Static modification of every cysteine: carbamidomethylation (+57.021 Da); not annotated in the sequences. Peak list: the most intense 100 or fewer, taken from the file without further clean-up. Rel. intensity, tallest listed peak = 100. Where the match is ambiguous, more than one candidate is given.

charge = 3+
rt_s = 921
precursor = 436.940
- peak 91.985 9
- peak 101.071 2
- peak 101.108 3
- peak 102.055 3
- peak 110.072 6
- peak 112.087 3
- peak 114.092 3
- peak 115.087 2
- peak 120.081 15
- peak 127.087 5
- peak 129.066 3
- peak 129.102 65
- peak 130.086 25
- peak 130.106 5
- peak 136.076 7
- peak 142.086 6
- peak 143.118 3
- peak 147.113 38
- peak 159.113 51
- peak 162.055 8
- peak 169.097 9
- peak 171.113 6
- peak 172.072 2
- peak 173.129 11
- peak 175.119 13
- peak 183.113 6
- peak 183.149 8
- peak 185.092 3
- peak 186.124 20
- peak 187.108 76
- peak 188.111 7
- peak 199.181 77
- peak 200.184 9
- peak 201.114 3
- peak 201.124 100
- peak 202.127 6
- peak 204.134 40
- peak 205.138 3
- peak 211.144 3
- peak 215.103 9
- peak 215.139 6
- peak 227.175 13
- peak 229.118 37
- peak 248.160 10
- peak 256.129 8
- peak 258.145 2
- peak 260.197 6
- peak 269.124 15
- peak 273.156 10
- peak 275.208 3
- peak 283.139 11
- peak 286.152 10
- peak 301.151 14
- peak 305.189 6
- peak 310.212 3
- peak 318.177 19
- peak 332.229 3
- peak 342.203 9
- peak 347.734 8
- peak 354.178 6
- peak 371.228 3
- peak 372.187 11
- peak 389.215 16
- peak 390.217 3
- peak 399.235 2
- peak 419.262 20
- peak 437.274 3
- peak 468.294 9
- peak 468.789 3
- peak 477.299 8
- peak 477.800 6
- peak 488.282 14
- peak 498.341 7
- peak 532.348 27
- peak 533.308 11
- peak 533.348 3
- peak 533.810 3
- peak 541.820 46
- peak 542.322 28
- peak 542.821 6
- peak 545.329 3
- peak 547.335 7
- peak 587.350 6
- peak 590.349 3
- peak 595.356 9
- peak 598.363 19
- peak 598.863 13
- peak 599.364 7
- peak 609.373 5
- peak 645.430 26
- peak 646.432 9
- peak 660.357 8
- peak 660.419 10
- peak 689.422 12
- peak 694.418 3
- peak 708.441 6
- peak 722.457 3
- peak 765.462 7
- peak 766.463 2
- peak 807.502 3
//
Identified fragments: 147.113: y1 +K, 204.134: y2 +G, 318.177: y3 +N, 389.215: y4 +A, 488.282: y5 +V, 587.350: y6 +V, 477.299: y9^2 +RPI, 541.820: y10^2 +E, 598.363: y11^2 +I, 227.175: b2 +LI, 609.373: b5 +ERP, 305.189: b5^2, 722.457: b6 +I, 129.102: y1-H2O, 130.086: y1-NH3, 186.124: y2-H2O, 187.108: y2-NH3, 301.151: y3-NH3, 372.187: y4-NH3, 468.789: y9-NH3^2, 533.308: y10-NH3^2, 199.181: a2, 310.212: internal-PIV, 399.235: internal-IER, 101.108: imm(K), 102.055: imm(E), 112.087: imm(R-NH3), 130.106: y1-H2O iso1, 188.111: y2-NH3 iso1, 200.184: a2 iso1, 205.138: y2 iso1, 390.217: y4 iso1, 477.800: y9^2 iso1, 533.810: y10-NH3^2 iso1, 542.322: y10^2 iso1, 542.821: y10^2 iso2, 598.863: y11^2 iso1, 599.364: y11^2 iso2
First choice: LIERPIVVANGK - 99%
Mods: none | Calculated mass: 1307.7925 Da | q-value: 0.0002 | Protein match: Arsenate reductase (arsC, A0ABD4QTI8) | Organism: Vibrio anguillarum | Precursor neutral mass: 1307.798 Da | Order not fixed by the main ion series: R4-P5

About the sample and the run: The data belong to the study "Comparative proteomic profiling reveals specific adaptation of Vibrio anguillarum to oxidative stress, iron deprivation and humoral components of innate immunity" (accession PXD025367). Sample organism: Vibrio anguillarum. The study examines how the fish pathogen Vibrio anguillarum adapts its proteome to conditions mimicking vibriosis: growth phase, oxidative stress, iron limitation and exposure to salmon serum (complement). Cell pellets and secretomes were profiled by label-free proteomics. Proteolysis was carried out with trypsin. Setup: Q Exactive, HCD.